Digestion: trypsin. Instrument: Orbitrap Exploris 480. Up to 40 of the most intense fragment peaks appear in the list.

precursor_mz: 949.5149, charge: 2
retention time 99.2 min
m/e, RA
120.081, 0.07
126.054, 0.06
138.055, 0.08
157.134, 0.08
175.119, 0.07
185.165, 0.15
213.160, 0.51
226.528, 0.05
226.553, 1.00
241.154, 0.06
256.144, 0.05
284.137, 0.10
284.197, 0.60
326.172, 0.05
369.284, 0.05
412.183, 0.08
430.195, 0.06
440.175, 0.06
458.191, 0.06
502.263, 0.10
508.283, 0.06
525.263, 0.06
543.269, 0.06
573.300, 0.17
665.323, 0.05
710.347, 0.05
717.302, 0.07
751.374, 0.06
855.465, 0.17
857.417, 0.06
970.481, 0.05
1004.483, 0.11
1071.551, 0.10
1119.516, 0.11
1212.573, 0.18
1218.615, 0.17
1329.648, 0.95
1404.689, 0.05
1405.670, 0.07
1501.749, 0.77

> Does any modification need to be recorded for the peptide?
None to report.

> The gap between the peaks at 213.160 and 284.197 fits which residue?
Spacing 71.037 -> alanine (A), residue mass 71.037.

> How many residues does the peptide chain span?
Length: 16 residues.

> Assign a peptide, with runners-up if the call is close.
1. IVAIPWFTDAGLLYYR [confident]

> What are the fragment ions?
y12 1501.749
b3 284.197
b2 213.160
y10 1218.615
y7 855.465
a2 185.165
internal-PW 284.137
y9 1071.551
immonium F 120.081
y1 175.119
y12(2+) 751.374
internal-PW-28 256.144
y11 1404.689
Likely co-fragmented peptide: LDGNGIPLDFFSDVYAR, charge 2, m/z 949.96; its peaks: y6 710.347, y7 857.417, y8 1004.483, y9 1119.516, y11 1329.648